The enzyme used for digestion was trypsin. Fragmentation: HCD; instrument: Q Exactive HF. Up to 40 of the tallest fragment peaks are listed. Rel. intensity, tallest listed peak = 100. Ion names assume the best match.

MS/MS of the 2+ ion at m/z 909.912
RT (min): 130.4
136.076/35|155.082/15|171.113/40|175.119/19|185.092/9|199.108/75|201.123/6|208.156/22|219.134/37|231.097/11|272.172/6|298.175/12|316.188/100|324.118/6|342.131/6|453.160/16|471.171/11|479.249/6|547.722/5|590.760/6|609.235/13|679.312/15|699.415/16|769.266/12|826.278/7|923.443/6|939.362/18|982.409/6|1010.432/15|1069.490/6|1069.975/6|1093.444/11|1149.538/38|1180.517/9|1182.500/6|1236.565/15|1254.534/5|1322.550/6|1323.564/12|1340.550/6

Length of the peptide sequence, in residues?
Its length is 17 residues.

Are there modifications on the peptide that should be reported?
Yes. To report: carbamidomethylation on C6.

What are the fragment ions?
imm Y = 136.076, internal GI = 171.113, internal PT = 199.108, y2-H2O = 201.123, y2 = 219.134, y3-H2O = 298.175, y3 = 316.188, y4 = 479.249, b10-NH3^2 = 547.722, b5 = 609.235, b6 = 769.266, b7 = 826.278, b8 = 939.362, b10-H2O = 1093.444, b11 = 1182.500, b13-H2O = 1322.550, b13-NH3 = 1323.564, b13 = 1340.550

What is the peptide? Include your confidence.
DQNNHC[+57.0215]GIATAASYPTV
Reliability: secure
Alternatives: none

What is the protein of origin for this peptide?
Cathepsin L1 (LOC101086605, A0ABI7WP54), residues 317 to 333.

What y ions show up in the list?
y2, y3 and y4.

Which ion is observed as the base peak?
Ion y3 is the peak at m/z 316.188: the last 3 residues (PTV), charge 1+.